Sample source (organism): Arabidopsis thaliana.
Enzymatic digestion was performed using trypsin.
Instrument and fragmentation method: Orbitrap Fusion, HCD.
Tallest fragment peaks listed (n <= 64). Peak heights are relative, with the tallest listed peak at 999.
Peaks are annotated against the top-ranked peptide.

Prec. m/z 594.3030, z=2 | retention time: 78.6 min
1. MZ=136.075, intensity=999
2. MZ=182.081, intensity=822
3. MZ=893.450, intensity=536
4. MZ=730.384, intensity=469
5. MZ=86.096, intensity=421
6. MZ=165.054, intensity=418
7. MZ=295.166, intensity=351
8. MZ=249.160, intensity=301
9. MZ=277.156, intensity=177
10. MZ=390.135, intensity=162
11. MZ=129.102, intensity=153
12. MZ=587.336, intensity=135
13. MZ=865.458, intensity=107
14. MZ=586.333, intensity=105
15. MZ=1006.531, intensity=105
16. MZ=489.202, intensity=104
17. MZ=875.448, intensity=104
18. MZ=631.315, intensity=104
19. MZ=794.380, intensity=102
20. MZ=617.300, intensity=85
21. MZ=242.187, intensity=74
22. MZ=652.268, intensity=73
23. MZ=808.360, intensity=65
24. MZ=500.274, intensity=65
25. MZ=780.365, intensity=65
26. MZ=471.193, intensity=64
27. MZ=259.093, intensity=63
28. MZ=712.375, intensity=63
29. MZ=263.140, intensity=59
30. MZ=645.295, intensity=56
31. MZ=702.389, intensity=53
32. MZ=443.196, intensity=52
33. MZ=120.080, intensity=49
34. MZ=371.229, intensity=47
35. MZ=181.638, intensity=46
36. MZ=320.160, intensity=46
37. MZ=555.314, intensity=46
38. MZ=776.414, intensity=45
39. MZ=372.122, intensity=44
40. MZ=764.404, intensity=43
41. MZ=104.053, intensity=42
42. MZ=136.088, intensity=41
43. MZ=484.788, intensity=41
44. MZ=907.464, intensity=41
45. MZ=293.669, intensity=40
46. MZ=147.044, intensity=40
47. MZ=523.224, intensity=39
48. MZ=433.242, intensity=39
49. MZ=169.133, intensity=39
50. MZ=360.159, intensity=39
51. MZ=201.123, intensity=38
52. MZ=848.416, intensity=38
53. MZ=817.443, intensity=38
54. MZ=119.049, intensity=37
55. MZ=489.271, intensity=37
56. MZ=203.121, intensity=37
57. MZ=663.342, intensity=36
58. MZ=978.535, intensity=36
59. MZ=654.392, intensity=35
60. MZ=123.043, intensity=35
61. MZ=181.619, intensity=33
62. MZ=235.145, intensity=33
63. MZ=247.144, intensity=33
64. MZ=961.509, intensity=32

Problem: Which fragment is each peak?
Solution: 182.081 [y1 +Y]; 295.166 [y2 +L]; 242.187 [b2 +LK]; 371.229 [b3 +E]; 500.274 [b4 +E]; 631.315 [b5 +M]; 730.384 [b6 +V]; 893.450 [b7 +Y]; 1006.531 [b8 +L]; 277.156 [y2-18]; 712.375 [b6-18]; 875.448 [b7-18]; 702.389 [a6]; 978.535 [a8]; 235.145 [VY-28 internal]; 259.093 [EE internal]; 263.140 [VY internal]; 360.159 [EMV internal]; 372.122 [EEM-18 internal]; 390.135 [EEM internal]; 489.202 [EEMV internal]; 523.224 [EMVY internal]; 86.096 [L/I immonium]; 104.053 [M immonium]; 136.075 [Y immonium]

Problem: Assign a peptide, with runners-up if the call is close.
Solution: LKEEMVYLY (confidence 99%)

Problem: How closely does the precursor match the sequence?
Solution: Theoretical m/z 594.3045; mass error -2.5 ppm.

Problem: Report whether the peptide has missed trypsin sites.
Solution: No cut occurred after K2, so the count is 1.

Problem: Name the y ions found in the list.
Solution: y1 and y2.